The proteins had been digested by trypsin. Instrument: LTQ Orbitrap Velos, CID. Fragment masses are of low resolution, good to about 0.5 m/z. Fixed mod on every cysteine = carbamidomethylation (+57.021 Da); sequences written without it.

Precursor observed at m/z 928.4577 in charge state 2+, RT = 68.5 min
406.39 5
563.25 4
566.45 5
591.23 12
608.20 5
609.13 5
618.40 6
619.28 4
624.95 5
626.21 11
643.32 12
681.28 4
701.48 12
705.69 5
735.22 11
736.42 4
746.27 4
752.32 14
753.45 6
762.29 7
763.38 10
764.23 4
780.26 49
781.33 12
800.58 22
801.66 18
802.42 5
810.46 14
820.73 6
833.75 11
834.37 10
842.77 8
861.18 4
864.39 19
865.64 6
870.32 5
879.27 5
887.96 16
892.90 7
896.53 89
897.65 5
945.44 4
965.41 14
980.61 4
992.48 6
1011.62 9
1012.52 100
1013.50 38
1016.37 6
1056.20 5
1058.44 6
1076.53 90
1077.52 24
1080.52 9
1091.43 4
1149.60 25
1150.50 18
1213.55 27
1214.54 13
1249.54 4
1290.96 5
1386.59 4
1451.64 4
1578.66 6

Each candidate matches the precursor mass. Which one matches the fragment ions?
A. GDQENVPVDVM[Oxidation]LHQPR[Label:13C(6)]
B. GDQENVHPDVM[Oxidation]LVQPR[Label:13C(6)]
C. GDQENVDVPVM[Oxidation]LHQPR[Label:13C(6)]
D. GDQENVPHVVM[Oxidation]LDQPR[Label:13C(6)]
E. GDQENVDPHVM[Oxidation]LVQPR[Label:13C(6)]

B, that is, GDQENVHPDVM[Oxidation]LVQPR[Label:13C(6)].

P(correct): 99%
Marked peaks: 618.40 (y5+), 864.39 (y7+ +VM[Oxidation]), 1076.53 (y9+ +PD), 1213.55 (y10+ +H), 643.32 (b6+), 780.26 (b7+ +H), 992.48 (b9+ +PD), 1091.43 (b10+ +V), 1578.66 (b14+), 1058.44 (y9-H2O+), 626.21 (b6-NH3+), 762.29 (b7-H2O+), 763.38 (b7-NH3+), 752.32 (a7+), 764.23 (b7-NH3+ isotope), 781.33 (b7+ isotope), 1077.52 (y9+ isotope), 1214.54 (y10+ isotope)